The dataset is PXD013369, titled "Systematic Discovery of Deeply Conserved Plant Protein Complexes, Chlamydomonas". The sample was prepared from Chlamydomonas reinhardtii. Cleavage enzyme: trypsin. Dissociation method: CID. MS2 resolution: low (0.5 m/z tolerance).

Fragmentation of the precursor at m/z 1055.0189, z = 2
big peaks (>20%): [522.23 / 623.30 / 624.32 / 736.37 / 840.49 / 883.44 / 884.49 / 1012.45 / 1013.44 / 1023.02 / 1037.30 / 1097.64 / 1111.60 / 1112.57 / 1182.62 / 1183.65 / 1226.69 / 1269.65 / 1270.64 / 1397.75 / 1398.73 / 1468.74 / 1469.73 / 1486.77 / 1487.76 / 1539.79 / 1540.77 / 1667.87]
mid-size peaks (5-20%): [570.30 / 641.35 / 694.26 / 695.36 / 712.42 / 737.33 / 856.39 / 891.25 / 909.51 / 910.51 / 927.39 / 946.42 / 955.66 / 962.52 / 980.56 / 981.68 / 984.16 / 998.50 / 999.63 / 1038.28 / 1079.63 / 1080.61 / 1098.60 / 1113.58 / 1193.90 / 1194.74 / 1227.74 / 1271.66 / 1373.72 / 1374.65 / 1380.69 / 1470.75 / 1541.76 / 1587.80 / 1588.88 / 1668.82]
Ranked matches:
  EAQLQAAQSAVEFLTSQC[Carbamidomethyl]K 99%
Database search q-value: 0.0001 | Protein match: Uncharacterized protein (CHLRE_17g720450v5, A0A2K3CQA7) | Location: 291-309 | Neutral mass: 2108.023 Da
Assigned peaks:
- 522.23: y4
- 570.30: b5
- 623.30: y5
- 641.35: b6
- 712.42: b7
- 736.37: y6
- 737.33: y6 isotope
- 840.49: b8
- 883.44: y7
- 884.49: y7 isotope
- 891.25: y16++
- 909.51: b9-H2O
- 927.39: b9
- 980.56: b10-H2O
- 998.50: b10
- 999.63: b10 isotope
- 1012.45: y8
- 1013.44: y8 isotope
- 1079.63: b11-H2O
- 1080.61: b11-NH3
- 1097.64: b11
- 1098.60: b11 isotope
- 1111.60: y9
- 1112.57: y9 isotope
- 1182.62: y10
- 1183.65: y10 isotope
- 1226.69: b12
- 1227.74: b12 isotope
- 1269.65: y11
- 1270.64: y11 isotope
- 1373.72: b13
- 1380.69: y12-NH3
- 1397.75: y12
- 1398.73: y12 isotope
- 1468.74: y13
- 1469.73: y13 isotope
- 1486.77: b14
- 1487.76: b14 isotope
- 1539.79: y14
- 1540.77: y14 isotope
- 1587.80: b15
- 1588.88: b15 isotope
- 1667.87: y15
- 1668.82: y15 isotope